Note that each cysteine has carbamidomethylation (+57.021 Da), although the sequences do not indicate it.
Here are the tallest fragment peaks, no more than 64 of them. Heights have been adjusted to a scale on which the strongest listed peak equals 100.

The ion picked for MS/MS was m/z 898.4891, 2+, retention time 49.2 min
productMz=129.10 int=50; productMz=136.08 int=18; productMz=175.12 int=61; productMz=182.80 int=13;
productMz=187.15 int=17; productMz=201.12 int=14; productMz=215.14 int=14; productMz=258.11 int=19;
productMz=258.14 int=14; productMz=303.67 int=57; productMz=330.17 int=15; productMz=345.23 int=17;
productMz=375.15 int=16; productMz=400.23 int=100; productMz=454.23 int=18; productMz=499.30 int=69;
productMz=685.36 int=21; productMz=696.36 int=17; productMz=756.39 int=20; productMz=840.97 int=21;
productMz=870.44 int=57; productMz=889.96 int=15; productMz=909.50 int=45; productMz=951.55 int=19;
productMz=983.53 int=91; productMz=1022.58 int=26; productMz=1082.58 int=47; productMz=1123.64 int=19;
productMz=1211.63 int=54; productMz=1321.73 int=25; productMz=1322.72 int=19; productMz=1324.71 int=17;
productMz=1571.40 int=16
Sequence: TIDEALAVLNAADVPAGR
Reliability: 0.90
Modified residues: none | Formula: C77H130N22O27 | Precursor error: +8.9 ppm | Matched intensity: 54% | Bond coverage: 10 of 17 | Measured neutral mass: 1794.964 Da
Ion assignments:
175.12,y1
187.15,a2
215.14,b2
258.11,int(AAD)
330.17,b3
400.23,y4
499.30,y5
685.36,y7
696.36,b7-18
756.39,y8
870.44,y9
889.96,prec-17^2
983.53,y10
1082.58,y11

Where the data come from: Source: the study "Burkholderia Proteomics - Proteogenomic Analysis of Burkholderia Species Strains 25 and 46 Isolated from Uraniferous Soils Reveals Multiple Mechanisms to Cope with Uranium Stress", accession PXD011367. Sample origin: Burkholderia sp. H5.7(2011). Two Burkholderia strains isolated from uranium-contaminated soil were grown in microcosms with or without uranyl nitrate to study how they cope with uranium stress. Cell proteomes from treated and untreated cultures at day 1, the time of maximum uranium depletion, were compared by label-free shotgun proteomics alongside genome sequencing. Conditions of this sample: strain: SRS-46; genome: SAMN08567954; material: cells; treatment: uranyl nitrate; dose: 1000 µM uranium; time: 1 day; medium: 4 M medium with 0.04% yeast extract. Digestion enzyme: trypsin. Analysis was carried out on Q Exactive.